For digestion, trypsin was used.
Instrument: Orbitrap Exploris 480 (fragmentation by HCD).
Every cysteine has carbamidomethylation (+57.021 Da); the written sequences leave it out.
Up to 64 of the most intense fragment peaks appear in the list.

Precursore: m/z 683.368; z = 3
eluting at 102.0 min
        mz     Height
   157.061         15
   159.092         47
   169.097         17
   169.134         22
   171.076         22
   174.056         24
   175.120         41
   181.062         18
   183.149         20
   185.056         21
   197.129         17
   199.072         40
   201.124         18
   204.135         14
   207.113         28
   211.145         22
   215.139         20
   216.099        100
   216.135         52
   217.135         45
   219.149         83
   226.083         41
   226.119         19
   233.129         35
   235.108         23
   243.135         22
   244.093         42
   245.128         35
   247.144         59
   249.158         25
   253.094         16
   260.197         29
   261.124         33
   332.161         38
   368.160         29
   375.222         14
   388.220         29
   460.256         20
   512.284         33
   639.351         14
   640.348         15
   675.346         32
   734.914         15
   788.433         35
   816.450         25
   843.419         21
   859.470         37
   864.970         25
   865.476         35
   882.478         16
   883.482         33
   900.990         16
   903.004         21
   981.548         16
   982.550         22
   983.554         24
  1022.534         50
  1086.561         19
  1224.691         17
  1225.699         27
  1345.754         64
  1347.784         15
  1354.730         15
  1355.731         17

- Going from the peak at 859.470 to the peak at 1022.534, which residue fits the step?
  Difference 163.064, in line with tyrosine (Y) (residue mass 163.063).

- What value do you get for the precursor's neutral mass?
  2047.082 Da. Working: subtract the proton mass 1.00728 from the m/z, then multiply by 3.

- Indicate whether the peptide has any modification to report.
  Negative.

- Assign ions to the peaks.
  260.197 y2 +LK, 375.222 y3 +D, 512.284 y4 +H, 675.346 y5 +Y, 788.433 y6 +L, 859.470 y7 +A, 1022.534 y8 +Y, 1345.754 y11 +PLI, 903.004 y15(2+), 244.093 b2 +NE, 226.083 b2-H2O, 1355.731 b12-H2O, 216.099 a2, 332.161 internal PFS, 460.256 internal PFSK

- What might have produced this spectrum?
  NEPFSKPLIYALYHDLK, confident

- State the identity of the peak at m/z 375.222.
  m/z 375.222 is y3: the last 3 residues (DLK), charge 1+.

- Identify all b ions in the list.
  b2.

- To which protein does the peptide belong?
  Protoporphyrinogen oxidase (A0A8R2QV27), residues 119 to 135; number of other genes with the same peptide: 1.